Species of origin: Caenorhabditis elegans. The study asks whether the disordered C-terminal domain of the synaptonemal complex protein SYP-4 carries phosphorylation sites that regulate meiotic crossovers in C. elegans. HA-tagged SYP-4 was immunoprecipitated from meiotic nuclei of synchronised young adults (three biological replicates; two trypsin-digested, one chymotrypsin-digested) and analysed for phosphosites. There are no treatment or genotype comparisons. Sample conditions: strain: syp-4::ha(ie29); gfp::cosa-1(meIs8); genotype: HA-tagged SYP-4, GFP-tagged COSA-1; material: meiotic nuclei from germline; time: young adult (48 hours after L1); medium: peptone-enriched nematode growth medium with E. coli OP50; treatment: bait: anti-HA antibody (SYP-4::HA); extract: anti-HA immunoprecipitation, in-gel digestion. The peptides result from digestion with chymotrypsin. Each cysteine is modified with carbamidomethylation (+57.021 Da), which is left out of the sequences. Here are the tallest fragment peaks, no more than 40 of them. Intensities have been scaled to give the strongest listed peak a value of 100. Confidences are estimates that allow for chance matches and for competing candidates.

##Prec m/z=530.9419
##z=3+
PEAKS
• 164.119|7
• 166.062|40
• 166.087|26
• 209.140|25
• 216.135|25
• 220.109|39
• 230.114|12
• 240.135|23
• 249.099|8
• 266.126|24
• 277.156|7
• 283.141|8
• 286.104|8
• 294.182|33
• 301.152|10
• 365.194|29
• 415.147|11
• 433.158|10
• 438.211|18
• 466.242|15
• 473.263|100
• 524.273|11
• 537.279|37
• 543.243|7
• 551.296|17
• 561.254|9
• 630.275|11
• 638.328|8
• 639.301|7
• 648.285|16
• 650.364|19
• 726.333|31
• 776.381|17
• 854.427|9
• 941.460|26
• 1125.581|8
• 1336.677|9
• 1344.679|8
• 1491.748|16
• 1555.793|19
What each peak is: y1 at 166.087 | y2 at 294.182 | y4 at 524.273 | y5 at 639.301 | y6 at 726.333 | y7 at 854.427 | y8 at 941.460 | y10 at 1125.581 | y13 at 1491.748 | b3 at 365.194 | b4 at 466.242 | b5 at 537.279 | b6 at 650.364 | y2-NH3 at 277.156 | y12-H2O at 1336.677 | a2 at 209.140 | int SK at 216.135 | int QT at 230.114 | int HQ at 266.126 | int QTA-H2O at 283.141 | int QTA at 301.152 | int SDTE at 433.158 | int HQTA at 438.211
Peptide call: VHQTAISKSDTEKF [very high]
PTMs: none | Formula: C69H111N19O24 | Monoisotopic mass: 1589.8049 Da | Precursor mass error: -0.7 ppm | Matched intensity: 54% | Bond coverage: 11 of 13 | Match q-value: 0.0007 | Protein's organism: Caenorhabditis elegans | Neutral mass: 1589.804 Da | Residues the ladder does not order: H2-Q3, T11-E12